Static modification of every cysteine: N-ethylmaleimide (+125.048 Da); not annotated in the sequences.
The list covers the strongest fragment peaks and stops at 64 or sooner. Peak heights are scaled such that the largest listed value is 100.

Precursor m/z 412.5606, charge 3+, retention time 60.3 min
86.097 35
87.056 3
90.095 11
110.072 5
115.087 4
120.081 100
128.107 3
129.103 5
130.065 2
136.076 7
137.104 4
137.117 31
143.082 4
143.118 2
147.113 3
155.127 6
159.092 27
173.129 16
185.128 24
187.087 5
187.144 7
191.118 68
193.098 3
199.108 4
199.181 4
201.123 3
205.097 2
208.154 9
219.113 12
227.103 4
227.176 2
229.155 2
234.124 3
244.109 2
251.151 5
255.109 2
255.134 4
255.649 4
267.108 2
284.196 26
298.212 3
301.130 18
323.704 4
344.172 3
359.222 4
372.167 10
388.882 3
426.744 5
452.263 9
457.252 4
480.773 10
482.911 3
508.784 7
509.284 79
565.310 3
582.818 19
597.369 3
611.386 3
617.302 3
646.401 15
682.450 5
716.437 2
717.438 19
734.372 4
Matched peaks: 185.13: y1, 284.20: y2, 255.65: y4(2+), 646.40: y5, 323.70: y5(2+), 717.44: y6, 359.22: y6(2+), 452.26: y7(2+), 480.77: y8(2+), 509.28: y9(2+), 582.82: y10(2+), 388.88: y10(3+), 219.11: b2, 191.12: a2, 199.11: internal PE-CO, 205.10: internal FG, 208.15: internal AK(+8), 227.10: internal PE, 244.11: internal GW, 301.13: internal GGW, 372.17: internal GGWA, 120.08: imm F, 159.09: imm W
Peptide: AFGGWAK(+8)PEVR(+10)
Certainty: 99%
Modified residues: a heavy SILAC label on K7 and a heavy SILAC label on R11
Calculated monoisotopic mass: 1234.6578 Da
Matched intensity: 67%
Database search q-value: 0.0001
Protein match: LD05247p (Dmel\CG8839, Q7K2E1)
Position in protein: 518-528
Precursor neutral mass: 1234.660 Da
Order taken from the database: P8-E9

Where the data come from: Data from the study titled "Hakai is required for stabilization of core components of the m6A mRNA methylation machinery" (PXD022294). Sample organism: Drosophila melanogaster. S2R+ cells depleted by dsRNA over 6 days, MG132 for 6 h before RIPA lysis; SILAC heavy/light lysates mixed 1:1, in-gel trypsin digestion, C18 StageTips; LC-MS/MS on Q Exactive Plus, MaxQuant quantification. Experimental condition: strain: S2R+; material: cells; silac mix: Hakai knockdown (heavy) vs lacZ control knockdown (light), forward. The digesting enzyme was trypsin. Data were collected with HCD fragmentation on Q Exactive Plus.